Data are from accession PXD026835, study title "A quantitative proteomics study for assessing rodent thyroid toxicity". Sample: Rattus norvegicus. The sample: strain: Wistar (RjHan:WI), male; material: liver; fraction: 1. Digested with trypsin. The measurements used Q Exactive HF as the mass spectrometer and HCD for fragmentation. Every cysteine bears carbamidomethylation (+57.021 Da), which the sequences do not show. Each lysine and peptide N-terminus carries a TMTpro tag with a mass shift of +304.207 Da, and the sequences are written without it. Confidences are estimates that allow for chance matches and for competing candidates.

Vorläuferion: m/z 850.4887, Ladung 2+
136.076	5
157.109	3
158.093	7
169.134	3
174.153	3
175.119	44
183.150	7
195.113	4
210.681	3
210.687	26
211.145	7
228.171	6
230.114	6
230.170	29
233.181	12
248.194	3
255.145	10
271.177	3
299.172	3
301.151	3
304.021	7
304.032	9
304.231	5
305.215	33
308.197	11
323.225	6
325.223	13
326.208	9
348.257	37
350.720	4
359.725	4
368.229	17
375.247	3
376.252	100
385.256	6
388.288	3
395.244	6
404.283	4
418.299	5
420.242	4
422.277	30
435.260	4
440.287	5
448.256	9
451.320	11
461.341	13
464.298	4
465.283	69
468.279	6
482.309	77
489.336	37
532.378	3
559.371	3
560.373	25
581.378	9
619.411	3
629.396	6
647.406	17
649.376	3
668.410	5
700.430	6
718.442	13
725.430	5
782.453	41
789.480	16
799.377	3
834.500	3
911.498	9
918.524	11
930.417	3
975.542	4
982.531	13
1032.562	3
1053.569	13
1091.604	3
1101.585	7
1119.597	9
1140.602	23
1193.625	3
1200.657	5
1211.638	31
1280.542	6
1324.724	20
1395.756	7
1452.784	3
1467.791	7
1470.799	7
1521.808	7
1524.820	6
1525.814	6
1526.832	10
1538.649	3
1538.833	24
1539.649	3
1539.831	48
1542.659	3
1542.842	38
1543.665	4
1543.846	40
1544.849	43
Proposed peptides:
1. AIASAAEGGSVPPIR: 99%
Molecular formula: C68[13C]7H127N19[15N]2O23
Calculated mass: 1698.9589 Da
Precursor mass error: +2.3 ppm
Explained intensity: 60%
Source protein: Apoptosis-inducing factor 1, mitochondrial (Aifm1, Q9JM53)
Taxon: Rattus norvegicus
Measured neutral mass: 1698.963 Da
Identified fragments: 157.109 y1-H2O; 158.093 y1-NH3; 175.119 y1; 183.150 internal-PI-CO; 195.113 internal-PP; 211.145 internal-PI; 230.114 internal-ASA; 271.177 y2-NH3; 301.151 internal-ASAA; 305.215 cleaved tag; 308.197 internal-PPI; 348.257 a1; 368.229 y3-NH3; 376.252 b1; 385.256 y3; 461.341 a2; 464.298 y4-H2O; 465.283 y4-NH3; 482.309 y4; 489.336 b2; 532.378 a3; 560.373 b3; 581.378 y5; 619.411 a4; 629.396 b4-H2O; 647.406 b4; 668.410 y6; 700.430 b5-H2O; 718.442 b5; 725.430 y7; 782.453 y8; 789.480 b6; 911.498 y9; 918.524 b7; 975.542 b8; 982.531 y10; 1032.562 b9; 1053.569 y11; 1091.604 a10; 1101.585 b10-H2O; 1119.597 b10; 1140.602 y12; 1193.625 y13-H2O; 1200.657 b11-H2O; 1211.638 y13; 1324.724 y14